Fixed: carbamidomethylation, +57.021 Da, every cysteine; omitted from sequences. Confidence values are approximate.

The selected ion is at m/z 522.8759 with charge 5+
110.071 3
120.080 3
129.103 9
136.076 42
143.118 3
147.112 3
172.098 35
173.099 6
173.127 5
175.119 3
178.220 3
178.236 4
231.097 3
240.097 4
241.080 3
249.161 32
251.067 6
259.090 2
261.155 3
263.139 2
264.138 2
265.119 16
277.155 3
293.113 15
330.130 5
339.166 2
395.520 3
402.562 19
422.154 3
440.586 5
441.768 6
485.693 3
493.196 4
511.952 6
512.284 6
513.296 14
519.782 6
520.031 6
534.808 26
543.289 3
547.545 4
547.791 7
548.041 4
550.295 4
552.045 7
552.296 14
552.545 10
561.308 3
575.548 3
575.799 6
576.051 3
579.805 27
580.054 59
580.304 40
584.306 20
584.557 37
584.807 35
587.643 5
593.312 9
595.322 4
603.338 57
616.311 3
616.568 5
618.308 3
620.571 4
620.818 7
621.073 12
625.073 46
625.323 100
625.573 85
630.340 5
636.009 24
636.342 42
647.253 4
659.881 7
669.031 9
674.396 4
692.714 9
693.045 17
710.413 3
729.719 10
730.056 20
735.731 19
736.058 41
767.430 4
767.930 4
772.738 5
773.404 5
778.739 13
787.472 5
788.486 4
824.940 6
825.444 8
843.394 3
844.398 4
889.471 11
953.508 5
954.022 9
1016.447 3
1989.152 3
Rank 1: LYEEAVKEDNTIHWTRPQKPR (99%)
Monoisotopic mass: 2609.3350 Da
Intensity explained: 31%
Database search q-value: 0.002
Observed mass: 2609.343 Da
Peptide ends: one end was not made by the enzyme
Assigned peaks: 110.07 = imm. H, 136.08 = imm. Y, 175.12 = y1, 249.16 = a2, 277.16 = b2, 330.13 = internal-EEA, 402.56 = y9^3, 422.15 = internal-YEE, 441.77 = y7^2, 493.20 = internal-YEEA, 511.95 = y12^3, 512.28 = y12^3+i, 534.81 = y8^2, 550.30 = y13^3, 593.31 = y14^3, 603.34 = y9^2, 636.01 = y15^3, 636.34 = y15^3+i, 659.88 = y10^2, 669.03 = y16^3, 692.71 = y17^3, 693.05 = y17^3+i, 735.73 = y18^3, 767.43 = y12^2, 767.93 = y12^2+i, 778.74 = y19^3, 824.94 = y13^2, 825.44 = y13^2+i, 953.51 = y15^2

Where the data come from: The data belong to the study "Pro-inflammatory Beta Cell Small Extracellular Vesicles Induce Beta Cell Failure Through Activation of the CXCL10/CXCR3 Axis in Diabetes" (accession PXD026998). Organism(s): Mus musculus. The study examines how small extracellular vesicles released by pancreatic beta cells exposed to pro-inflammatory cytokines affect beta-cell function and islet inflammation. Proteomics compared small EVs from cytokine-treated and untreated MIN6 mouse beta cells. Sample details: strain: MIN6; material: small extracellular vesicles from beta cells. Digestion: trypsin. The spectra come from Orbitrap Fusion Lumos, and fragmentation was by HCD.